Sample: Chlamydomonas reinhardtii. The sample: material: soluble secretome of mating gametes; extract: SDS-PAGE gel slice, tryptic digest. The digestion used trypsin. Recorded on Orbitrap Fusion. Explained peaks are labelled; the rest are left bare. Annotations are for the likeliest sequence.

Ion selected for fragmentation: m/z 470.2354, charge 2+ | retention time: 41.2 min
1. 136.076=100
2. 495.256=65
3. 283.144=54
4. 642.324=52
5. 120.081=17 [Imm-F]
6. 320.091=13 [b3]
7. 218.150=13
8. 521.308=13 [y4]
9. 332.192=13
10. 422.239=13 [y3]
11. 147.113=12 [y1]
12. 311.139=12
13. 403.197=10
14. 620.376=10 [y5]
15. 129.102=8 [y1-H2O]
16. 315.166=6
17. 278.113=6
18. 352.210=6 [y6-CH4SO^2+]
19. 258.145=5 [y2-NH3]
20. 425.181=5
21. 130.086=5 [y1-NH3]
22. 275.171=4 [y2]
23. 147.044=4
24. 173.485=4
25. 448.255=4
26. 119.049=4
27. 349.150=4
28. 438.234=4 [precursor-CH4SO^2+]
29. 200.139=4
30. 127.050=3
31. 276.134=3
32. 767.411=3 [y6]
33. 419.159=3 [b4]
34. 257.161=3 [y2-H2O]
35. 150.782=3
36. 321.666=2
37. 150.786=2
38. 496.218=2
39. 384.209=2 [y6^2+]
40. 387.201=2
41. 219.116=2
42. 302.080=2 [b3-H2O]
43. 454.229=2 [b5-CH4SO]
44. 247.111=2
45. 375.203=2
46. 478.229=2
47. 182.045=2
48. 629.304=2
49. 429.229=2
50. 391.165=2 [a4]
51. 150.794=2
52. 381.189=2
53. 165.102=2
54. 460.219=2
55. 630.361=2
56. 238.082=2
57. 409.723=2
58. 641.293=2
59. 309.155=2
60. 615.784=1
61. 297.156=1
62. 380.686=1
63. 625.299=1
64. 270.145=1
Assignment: GDM[+15.9949]VVFQK (confidence 99%)
Molecular formula: C41H66N10O13S | Theoretical neutral mass: 938.4532 Da | Precursor mass error: +3.3 ppm | Intensity explained: 23% | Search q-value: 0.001 | Protein's organism: Chlamydomonas reinhardtii | Measured neutral mass: 938.456 Da